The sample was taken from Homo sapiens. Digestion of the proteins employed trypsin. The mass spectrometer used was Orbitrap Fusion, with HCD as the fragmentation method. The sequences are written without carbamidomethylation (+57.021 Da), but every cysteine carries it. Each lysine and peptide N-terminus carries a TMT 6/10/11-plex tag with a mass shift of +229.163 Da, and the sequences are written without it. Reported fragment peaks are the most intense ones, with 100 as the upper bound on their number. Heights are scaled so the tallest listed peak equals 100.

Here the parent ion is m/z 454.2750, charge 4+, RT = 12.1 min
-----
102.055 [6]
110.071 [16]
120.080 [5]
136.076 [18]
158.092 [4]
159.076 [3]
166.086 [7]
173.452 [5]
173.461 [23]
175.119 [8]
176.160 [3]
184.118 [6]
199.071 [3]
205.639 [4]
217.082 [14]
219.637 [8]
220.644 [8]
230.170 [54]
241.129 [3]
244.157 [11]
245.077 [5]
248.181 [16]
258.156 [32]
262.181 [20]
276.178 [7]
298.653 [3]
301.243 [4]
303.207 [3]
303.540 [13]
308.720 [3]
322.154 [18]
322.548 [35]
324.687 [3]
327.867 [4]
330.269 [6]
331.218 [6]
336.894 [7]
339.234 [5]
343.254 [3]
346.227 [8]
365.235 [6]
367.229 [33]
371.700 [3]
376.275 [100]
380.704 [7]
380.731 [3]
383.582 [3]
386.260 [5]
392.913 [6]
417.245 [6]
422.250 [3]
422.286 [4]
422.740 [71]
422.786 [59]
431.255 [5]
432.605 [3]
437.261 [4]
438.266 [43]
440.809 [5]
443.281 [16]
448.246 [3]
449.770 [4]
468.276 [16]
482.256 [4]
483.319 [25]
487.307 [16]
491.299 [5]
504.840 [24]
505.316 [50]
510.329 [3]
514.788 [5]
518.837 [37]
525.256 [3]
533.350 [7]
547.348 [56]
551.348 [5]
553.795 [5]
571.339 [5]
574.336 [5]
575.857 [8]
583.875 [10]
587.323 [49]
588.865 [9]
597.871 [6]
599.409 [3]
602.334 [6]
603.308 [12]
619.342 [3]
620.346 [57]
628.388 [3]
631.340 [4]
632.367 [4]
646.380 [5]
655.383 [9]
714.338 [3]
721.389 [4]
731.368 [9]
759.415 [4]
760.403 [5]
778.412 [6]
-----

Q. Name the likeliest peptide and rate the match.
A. HALKGAGTN(deam)EK
Est. probability: 0.99

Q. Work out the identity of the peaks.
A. {"376.275": "y1", "620.346": "y3", "547.348": "b7++", "230.170": "intact tag", "505.316": "y2", "438.266": "b2", "518.837": "b6++", "322.548": "b5+++", "367.229": "b1", "483.319": "b5++", "110.071": "immonium H", "487.307": "y2-H2O", "217.082": "internal TN(deam)", "303.540": "b4+++", "244.157": "y2-H2O++", "655.383": "b9++", "588.865": "b8-H2O++", "219.637": "b2++", "346.227": "b6+++", "276.178": "b3++", "380.704": "y5-H2O++", "778.412": "y5", "102.055": "immonium E", "365.235": "b7+++", "184.118": "b1++", "597.871": "b8++", "602.334": "y3-H2O", "646.380": "b9-H2O++", "760.403": "y5-H2O", "245.077": "internal N(deam)E", "551.348": "b3", "339.234": "a1", "721.389": "y4", "632.367": "y8++", "437.261": "b9+++", "449.770": "p-H2O++++", "510.329": "b6-NH3++", "199.071": "internal TN(deam)-H2O", "159.076": "internal GT", "599.409": "internal ALKG"}

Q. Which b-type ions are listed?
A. b1, b2, b3, b4, b5, b6, b7, b8 and b9.

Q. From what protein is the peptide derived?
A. Annexin A5 (ANXA5, P08758), residues 98 to 108.

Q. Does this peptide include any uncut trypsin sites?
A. 1, on the C-terminal side of K4.